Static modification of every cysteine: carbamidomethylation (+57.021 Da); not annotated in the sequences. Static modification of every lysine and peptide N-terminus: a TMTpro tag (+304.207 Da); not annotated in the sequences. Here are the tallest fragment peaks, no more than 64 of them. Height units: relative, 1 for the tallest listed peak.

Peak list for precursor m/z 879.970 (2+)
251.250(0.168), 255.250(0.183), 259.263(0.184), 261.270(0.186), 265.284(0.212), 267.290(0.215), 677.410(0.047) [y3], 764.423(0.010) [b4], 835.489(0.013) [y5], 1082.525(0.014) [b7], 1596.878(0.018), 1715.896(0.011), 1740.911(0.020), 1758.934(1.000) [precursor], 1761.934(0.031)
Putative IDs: {"QMSLCGTPEK": 0.90}
PTMs: only the fixed ones; Elemental formula: C62[13C]14H129N15[15N]4O23S2; Theoretical neutral mass: 1757.9301 Da; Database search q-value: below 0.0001; Observed mass: 1757.925 Da

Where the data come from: This sample is of Cricetulus griseus origin. Recorded for this sample: run type: fraction series; strain: CHO-K1 GS; material: cells; extract: tryptic peptides, high pH reversed-phase fraction; fraction: fraction 3. The peptides result from digestion with trypsin. The mass spectrometer was timsTOF Pro.